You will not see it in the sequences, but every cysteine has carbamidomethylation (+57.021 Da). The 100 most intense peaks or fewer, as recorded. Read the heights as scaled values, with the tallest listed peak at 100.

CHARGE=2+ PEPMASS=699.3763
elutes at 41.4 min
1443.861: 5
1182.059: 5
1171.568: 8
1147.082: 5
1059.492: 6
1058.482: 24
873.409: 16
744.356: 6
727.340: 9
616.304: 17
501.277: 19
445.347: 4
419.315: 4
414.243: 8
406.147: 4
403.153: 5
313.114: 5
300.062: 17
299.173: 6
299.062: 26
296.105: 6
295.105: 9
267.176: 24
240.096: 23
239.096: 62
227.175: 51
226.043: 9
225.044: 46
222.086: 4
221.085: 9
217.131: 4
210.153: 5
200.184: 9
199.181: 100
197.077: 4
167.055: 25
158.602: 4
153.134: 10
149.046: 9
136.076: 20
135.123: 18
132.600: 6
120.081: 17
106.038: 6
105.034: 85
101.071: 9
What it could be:
1. IILGQEQDSFGGK[Label:13C(6)] - 99%
Modified residues: a heavy SILAC label on K13
Calculated mass: 1396.7294 Da
Mass error: +6.2 ppm
Matched intensity: 47%
Source protein: Pentraxin family member (Mptx2, D3YYJ7)
Location: 150-162
Organism: Mus musculus
What each peak is:
ion	m/z
a2	199.181
b2	227.175
y10	1058.482
y3	267.176
y5	501.277
y1-H2O	135.123
immonium F	120.081
y6	616.304
y8	873.409
y1	153.134
immonium Q	101.071
a2 13C	200.184
y7-NH3	727.340
y11	1171.568
y4	414.243
y10 13C	1059.492
y7	744.356
int(LGQ)	299.173
y2	210.153

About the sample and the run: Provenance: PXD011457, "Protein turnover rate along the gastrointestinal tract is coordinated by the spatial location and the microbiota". The sample was taken from Mus musculus. The proteins underwent trypsin digestion. Fragmentation mode: HCD.